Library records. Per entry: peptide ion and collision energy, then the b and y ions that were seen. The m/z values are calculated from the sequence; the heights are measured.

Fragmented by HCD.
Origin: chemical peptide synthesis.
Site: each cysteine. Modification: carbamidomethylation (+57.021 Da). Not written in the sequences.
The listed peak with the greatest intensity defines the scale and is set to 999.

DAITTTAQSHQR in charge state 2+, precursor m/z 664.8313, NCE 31
175.119 80 y1
187.071 240 b2
300.155 320 b3
303.178 130 y2
363.686 30 y6++
401.203 230 b4
414.210 50 y7++
440.236 120 y3
464.733 170 y8++
502.251 20 b5
515.257 500 y9++
527.268 240 y4
571.799 240 y10++
607.318 70 y11++
655.327 310 y5
674.336 20 b7
726.364 420 y6
827.412 539 y7
928.460 709 y8
1029.507 999 y9
1142.591 60 y10
1154.544 20 b11

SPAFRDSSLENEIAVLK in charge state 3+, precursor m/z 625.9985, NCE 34
147.113 669 y1
185.092 609 b2
256.129 230 b3
260.197 969 y2
337.666 50 b6++
359.265 450 y3
381.182 250 b7++
393.740 20 y7++
403.198 40 b4
424.698 140 b8++
430.302 889 y4
481.241 90 b9++
543.386 629 y5
545.762 170 b10++
602.783 120 b11++
667.305 290 b12++
672.429 370 y6
674.326 150 b6
723.847 30 b13++
737.399 70 y13++
759.365 50 b14++
761.358 440 b7
786.472 859 y7
810.933 240 y14++
846.452 739 y15++
848.390 999 b8
894.978 100 y16++
915.515 569 y8
961.474 519 b9
1028.599 60 y9
1090.516 290 b10
1204.559 60 b11
1333.602 160 b12

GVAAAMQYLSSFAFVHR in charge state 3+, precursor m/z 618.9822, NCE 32
157.097 739 b2
175.119 500 y1
228.134 659 b3
299.171 210 b4
312.178 320 y2
370.208 90 b5
411.246 220 y3
475.746 100 y8++
532.288 70 y9++
558.315 300 y4
613.819 110 y10++
629.352 420 y5
677.849 130 y11++
743.369 160 y12++
776.420 330 y6
778.888 150 y13++
840.914 50 b16++
849.925 140 y15++
863.452 779 y7
950.484 999 y8
1063.568 500 y9
1226.632 390 y10
1354.690 110 y11

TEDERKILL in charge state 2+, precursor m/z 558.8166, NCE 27
132.102 40 y1
231.098 320 b2
245.186 400 y2
346.124 120 b3
380.185 30 b6++
386.258 160 y6++
436.727 360 b7++
443.771 240 y7++
475.167 40 b4
493.269 999 b8++
508.293 90 y8++
631.268 30 b5
642.466 80 y5
759.363 230 b6
771.509 140 y6
872.447 470 b7
886.536 410 y7
985.531 70 b8
1015.578 30 y8

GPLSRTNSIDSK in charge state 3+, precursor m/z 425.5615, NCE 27
147.113 60 y1
155.081 270 b2
234.145 440 y2
268.166 30 b3
349.172 50 y3
407.214 60 b8++
460.743 30 y8++
462.256 10 y4
504.259 569 y9++
521.270 20 b10++
549.288 30 y5
560.801 999 y10++
609.328 30 y11++
726.389 10 b7
813.421 20 b8

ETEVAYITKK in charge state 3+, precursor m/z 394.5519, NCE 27
147.113 200 y1
188.631 30 y3++
231.098 150 b2
245.173 100 y4++
275.208 170 y2
326.705 390 y5++
360.140 40 b3
362.224 939 y6++
376.255 729 y3
411.758 440 y7++
459.209 30 b4
476.279 140 y8++
489.340 999 y4
526.803 70 y9++
530.246 30 b5
652.403 609 y5
723.440 539 y6
822.508 70 y7

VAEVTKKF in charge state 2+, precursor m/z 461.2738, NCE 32
166.086 300 y1
171.113 999 b2
294.181 440 y2
300.155 380 b3
376.221 110 y6++
411.740 529 y7++
422.276 220 y3
523.324 400 y4
622.392 450 y5
751.435 749 y6
822.472 719 y7